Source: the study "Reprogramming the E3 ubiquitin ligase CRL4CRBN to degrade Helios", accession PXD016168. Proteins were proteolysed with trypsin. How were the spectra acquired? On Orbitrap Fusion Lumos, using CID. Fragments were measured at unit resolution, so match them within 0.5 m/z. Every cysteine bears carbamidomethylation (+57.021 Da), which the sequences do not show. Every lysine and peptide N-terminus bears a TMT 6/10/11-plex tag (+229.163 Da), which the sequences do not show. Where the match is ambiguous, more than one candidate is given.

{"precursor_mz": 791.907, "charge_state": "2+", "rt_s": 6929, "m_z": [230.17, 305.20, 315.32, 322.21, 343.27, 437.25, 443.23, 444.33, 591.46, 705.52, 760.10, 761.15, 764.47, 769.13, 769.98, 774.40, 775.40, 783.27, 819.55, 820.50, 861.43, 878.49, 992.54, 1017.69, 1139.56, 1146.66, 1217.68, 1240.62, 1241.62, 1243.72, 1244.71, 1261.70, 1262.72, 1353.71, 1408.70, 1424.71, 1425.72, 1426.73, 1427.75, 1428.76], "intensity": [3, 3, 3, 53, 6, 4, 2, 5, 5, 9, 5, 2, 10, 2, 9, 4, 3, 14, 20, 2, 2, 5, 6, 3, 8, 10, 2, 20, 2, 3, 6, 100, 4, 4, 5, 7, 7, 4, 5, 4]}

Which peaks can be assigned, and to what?
* 322.21 = y2 +FR
* 437.25 = y3 +D
* 764.47 = y6 +PTE
* 878.49 = y7 +N
* 992.54 = y8 +N
* 1139.56 = y9 +F
* 1240.62 = y10 +T
* 343.27 = b1 +L
* 444.33 = b2 +T
* 591.46 = b3 +F
* 705.52 = b4 +N
* 819.55 = b5 +N
* 1017.69 = b7 +PT
* 1146.66 = b8 +E
* 1261.70 = b9 +D
* 1408.70 = b10 +F
* 305.20 = y2-NH3
* 861.43 = y7-NH3
* 1243.72 = b9-H2O
* 1244.71 = b9-NH3
* 315.32 = a1
* 783.27 = prec-H2O^2+
* 820.50 = b5 isotope
* 1241.62 = y10 isotope
* 1262.72 = b9 isotope

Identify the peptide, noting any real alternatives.
LTFNNPTEDFR
ID confidence: 99%
Next best: none